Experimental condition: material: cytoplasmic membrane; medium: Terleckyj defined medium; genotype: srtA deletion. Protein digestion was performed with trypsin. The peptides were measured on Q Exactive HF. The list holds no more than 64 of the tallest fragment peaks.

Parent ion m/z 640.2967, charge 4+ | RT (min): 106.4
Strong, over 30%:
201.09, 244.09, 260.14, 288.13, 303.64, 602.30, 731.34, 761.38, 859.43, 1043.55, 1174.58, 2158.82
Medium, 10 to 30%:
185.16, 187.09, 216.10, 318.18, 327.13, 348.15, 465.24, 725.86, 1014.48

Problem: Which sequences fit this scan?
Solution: NETWLDDYAEFMAIKEHFGNK
Chance of being right: 0.99

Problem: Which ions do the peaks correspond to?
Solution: 201.09 int. AE | 216.10 a2 | 244.09 b2 | 260.14 int. TW-CO | 288.13 int. TW | 318.18 y3 | 327.13 b3-H2O | 348.15 int. AEF | 465.24 y4 | 602.30 y5 | 725.86 y12 2+ | 731.34 y6 | 761.38 y13 2+ | 859.43 y7 | 1014.48 y17 2+ | 1043.55 y9 | 1174.58 y10

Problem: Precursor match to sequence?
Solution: The calculated m/z equals 640.2969; accordingly, the error equals -0.3 ppm.